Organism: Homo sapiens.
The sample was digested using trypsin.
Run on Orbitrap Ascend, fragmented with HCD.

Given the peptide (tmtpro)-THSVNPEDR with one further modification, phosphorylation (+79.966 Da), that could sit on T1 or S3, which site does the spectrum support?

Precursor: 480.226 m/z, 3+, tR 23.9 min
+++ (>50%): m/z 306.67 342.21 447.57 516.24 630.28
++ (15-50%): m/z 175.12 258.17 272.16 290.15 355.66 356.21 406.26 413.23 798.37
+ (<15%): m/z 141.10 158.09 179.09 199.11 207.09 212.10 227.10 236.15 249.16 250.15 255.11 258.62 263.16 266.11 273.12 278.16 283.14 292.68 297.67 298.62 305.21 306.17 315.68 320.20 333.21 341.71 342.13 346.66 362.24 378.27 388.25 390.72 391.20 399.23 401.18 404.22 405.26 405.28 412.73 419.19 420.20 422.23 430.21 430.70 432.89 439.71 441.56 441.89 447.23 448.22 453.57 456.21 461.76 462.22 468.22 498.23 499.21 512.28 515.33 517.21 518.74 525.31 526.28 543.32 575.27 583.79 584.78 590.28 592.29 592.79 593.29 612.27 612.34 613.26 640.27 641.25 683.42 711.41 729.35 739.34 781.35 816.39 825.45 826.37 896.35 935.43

It is on S3, making the peptide (tmtpro)-THS(ph)VNPEDR. b2++ at 272.16, b1 at 406.26 and b2 at 543.32: consistent with S3, not with T1.

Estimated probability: 99%
Matched peaks:
- y1-NH3, 158.09
- y1, 175.12
- internal PE-CO, 199.11
- internal NP, 212.10
- internal PE, 227.10
- y4++, 258.62
- b2-H2O++, 263.16
- b2++, 272.16
- y2-NH3, 273.12
- y2, 290.15
- whole tag, 305.21
- b3-H3PO4++, 306.67
- internal PED, 342.13
- b3-H2O++, 346.66
- b3++, 355.66
- b4-H3PO4++, 356.21
- a1, 378.27
- y3-H2O, 401.18
- b1, 406.26
- b5-H3PO4++, 413.23
- y3, 419.19
- parent-H3PO4+++, 447.57
- b6-H3PO4++, 461.76
- b5++, 462.22
- y8-H3PO4++, 468.22
- y4-H2O, 498.23
- y4-NH3, 499.21
- a2, 515.33
- y4, 516.24
- y8++, 517.21
- b2-H2O, 525.31
- b7-H3PO4++, 526.28
- b2, 543.32
- b8-H3PO4++, 583.79
- y5-H2O, 612.27
- b3-H3PO4, 612.34
- y5-NH3, 613.26
- y5, 630.28
- b4-H3PO4, 711.41
- y6, 729.35
- y7-H3PO4, 798.37
- b5-H3PO4, 825.45
- y7, 896.35
- y8-H3PO4, 935.43